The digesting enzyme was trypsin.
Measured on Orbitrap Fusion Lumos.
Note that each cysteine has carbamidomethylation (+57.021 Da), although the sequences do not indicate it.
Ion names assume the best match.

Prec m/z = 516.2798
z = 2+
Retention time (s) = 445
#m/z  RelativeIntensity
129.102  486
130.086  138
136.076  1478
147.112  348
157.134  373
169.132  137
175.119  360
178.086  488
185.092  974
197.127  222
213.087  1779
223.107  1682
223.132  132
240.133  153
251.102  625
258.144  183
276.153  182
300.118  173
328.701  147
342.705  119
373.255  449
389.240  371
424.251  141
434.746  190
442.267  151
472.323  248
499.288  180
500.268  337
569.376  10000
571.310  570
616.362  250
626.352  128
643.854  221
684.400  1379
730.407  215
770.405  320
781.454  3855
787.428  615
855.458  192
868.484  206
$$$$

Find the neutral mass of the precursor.
The m/z less the proton mass (1.00728), all multiplied by 2, is 1030.545 Da.

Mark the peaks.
[(569.376, "y5"), (781.454, "y7"), (213.087, "PD internal"), (223.107, "a2"), (136.076, "imm Y"), (684.400, "y6"), (185.092, "SP internal"), (251.102, "b2"), (373.255, "y3"), (175.119, "y1"), (472.323, "y4"), (197.127, "PV internal"), (868.484, "y8"), (434.746, "y8²⁺"), (300.118, "SPD internal"), (169.132, "PV-CO internal"), (342.705, "y6²⁺")]

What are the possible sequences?
YSPDPVVVR - confident, 99%

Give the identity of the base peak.
Ion: y5. m/z: 569.376. Corresponds to the last 5 residues (PVVVR), charge 1+.